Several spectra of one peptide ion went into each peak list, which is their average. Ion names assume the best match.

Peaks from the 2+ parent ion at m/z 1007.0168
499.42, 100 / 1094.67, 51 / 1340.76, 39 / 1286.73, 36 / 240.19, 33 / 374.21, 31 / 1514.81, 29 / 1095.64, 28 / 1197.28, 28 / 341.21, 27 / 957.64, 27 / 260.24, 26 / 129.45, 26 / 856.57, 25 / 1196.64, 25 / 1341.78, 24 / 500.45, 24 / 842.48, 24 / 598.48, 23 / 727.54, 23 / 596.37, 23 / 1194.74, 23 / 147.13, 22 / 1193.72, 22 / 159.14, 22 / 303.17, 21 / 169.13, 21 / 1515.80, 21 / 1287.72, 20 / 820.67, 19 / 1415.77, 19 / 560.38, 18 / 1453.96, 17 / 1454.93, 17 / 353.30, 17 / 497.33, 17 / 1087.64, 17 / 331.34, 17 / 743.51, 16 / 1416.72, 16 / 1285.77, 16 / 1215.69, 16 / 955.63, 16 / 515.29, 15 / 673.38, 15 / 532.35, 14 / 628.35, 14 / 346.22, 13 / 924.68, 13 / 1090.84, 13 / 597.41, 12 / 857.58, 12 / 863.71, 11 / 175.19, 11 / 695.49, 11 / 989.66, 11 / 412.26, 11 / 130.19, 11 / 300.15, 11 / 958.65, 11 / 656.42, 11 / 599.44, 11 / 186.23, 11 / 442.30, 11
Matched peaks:
- 147.13: y1+ +K
- 260.24: y2+ +L
- 331.34: y3+ +A
- 499.42: y5+ +PA
- 598.48: y6+ +V
- 727.54: y7+ +E
- 856.57: y8+ +E
- 957.64: y9+ +T
- 1094.67: y10+ +H
- 1193.72: y11+ +V
- 1340.76: y12+ +F
- 1453.96: y13+ +L
- 820.67: y14++ +W
- 303.17: b3+ +GMN
- 374.21: b4+ +A
- 560.38: b5+ +W
- 673.38: b6+ +L
- 1286.73: b11+
- 1415.77: b12+ +E
- 1514.81: b13+ +V
- 130.19: y1-NH3+
- 656.42: b6-NH3+
- 346.22: a4+
- 532.35: a5+
- 159.14: W immonium
- 500.45: y5+ M+1
- 599.44: y6+ M+1
- 857.58: y8+ M+1
- 958.65: y9+ M+1
- 1095.64: y10+ M+1
- 1287.72: b11+ M+1
- 1341.78: y12+ M+1
- 1416.72: b12+ M+1
- 1454.93: y13+ M+1
- 1515.80: b13+ M+1
ID: GMNAWLFVHTEEVPAALK - 0.99
Modified residues: none; Elemental formula: C93H141N23O25S; Calculated mass: 2012.0190 Da; Order not shown by the fragments: G1-N3, P14-A15

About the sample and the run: The biological material was derived from Zea mays. Acquired with HCD fragmentation. Fragment m/z values are accurate only to about 0.5.